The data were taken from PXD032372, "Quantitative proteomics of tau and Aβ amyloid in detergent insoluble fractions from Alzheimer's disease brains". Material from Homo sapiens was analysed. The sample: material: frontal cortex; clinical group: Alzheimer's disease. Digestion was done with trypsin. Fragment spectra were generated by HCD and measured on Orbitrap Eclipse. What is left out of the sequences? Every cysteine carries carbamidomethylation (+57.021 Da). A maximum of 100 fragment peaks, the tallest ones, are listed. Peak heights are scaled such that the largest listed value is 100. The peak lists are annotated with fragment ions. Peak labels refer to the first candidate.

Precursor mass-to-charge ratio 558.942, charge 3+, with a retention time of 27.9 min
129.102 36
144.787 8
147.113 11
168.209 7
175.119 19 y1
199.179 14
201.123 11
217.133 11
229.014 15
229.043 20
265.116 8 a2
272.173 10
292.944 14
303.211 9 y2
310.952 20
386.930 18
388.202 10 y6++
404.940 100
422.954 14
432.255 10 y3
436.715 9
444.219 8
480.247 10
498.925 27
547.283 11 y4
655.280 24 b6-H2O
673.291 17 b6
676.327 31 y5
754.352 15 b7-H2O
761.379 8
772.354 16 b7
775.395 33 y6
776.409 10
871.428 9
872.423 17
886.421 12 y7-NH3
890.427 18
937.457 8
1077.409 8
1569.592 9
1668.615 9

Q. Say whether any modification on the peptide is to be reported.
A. None to report.

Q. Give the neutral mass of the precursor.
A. 1673.804 Da, from (m/z − 1.00728) × 3.

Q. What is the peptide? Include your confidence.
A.
  EYHSVGVQVEDEKR [99%]

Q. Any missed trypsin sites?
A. 1 altogether: after K13.

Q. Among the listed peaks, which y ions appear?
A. y1, y2, y3, y4, y5 and y6.

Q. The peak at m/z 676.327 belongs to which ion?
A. For m/z 676.327, the assignment is y5: the last 5 residues (EDEKR), charge 1+.

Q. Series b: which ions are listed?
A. b6 and b7.